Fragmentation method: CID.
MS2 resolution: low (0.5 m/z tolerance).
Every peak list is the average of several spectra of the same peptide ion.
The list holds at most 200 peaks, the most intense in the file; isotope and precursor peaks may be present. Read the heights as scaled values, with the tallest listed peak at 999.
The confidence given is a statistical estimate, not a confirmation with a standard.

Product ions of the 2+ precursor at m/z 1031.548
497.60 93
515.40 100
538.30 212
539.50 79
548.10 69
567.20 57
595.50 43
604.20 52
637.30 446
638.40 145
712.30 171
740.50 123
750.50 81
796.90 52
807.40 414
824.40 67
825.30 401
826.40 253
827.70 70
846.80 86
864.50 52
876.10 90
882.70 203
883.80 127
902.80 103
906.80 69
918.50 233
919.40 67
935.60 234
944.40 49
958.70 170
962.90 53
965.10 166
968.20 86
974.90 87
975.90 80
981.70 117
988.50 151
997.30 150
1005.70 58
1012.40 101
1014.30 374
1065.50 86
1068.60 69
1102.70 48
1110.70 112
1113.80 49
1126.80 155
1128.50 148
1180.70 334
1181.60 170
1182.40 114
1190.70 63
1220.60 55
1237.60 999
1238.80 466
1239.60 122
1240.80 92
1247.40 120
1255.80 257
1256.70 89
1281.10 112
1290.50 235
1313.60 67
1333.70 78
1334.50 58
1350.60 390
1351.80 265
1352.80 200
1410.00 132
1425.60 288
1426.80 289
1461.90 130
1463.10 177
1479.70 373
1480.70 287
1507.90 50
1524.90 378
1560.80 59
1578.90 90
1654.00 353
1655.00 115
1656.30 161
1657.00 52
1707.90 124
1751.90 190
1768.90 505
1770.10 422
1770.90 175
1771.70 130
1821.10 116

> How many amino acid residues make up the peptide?
Number of residues: 18.

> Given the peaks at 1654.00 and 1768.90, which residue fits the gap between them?
gap=114.90; residue=aspartate (D); residue mass=115.03

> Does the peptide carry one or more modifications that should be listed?
None to report.

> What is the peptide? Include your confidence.
LKLEVELGNMQGLVEDFK
ID confidence: secure, 99%

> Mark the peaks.
538.30: y4; 637.30: y5; 638.40: y5 iso1; 712.30: b6; 740.50: y13(2+); 750.50: y6; 807.40: y7; 825.30: b7; 826.40: b7 iso1; 827.70: b15(2+); 864.50: b8-H2O; 882.70: b8; 883.80: b8 iso1; 918.50: y8-NH3; 919.40: y8-NH3 iso1; 935.60: y8; 958.70: b17(2+); 1110.70: b10-NH3; 1180.70: y10; 1181.60: y10 iso1; 1220.60: y11-NH3; 1237.60: y11; 1255.80: b11; 1256.70: b11 iso1; 1333.70: y12-NH3; 1334.50: y12-NH3 iso1; 1350.60: y12; 1425.60: b13; 1479.70: y13; 1480.70: y13 iso1; 1507.90: b14-NH3; 1524.90: b14; 1560.80: y14-H2O; 1578.90: y14; 1654.00: b15; 1655.00: b15 iso1; 1707.90: y15; 1751.90: b16-NH3; 1768.90: b16; 1770.10: b16 iso1; 1821.10: y16

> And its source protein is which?
Keratin, type II cytoskeletal 8 (Krt8, Q10758), residues 159 to 176.

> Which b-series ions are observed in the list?
b6, b7, b8, b11, b13, b14, b15, b16 and b17.

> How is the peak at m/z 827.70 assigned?
m/z 827.70 is assigned as b15(2+), that is, the first 15 residues (LKLEVELGNMQGLVE), charge 2+.

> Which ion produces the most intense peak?
m/z 1237.60 = y11; the last 11 residues (GNMQGLVEDFK), charge 1+.